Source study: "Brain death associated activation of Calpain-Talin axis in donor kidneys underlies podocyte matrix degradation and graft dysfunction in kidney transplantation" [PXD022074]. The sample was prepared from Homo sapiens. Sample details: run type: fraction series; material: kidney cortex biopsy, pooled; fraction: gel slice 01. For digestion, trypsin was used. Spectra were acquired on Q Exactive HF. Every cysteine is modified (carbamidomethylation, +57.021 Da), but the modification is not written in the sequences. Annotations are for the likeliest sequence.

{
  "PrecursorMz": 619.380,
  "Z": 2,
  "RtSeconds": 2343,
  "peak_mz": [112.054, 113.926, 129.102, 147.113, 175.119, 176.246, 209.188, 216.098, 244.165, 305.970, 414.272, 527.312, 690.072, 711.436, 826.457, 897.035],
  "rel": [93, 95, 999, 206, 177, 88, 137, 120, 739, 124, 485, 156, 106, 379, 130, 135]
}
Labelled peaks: y1+ at 147.113, y4+ at 414.272, y7+ at 711.436, y8+ at 826.457, b5+ at 527.312, y1-H2O+ at 129.102
Sequence: IGLKDPTVPAVK
Posterior probability: 0.90
Formula: C57H100N14O16 | Calculated mass: 1236.7442 Da | Bonds covered: 4 of 11 | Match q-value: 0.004 | Protein: Nesprin-2 (SYNE2, Q8WXH0) | Residues: 1453-1464 | Species: Homo sapiens | Residues the ladder does not order: I1-K4, P6-V8, P9-V11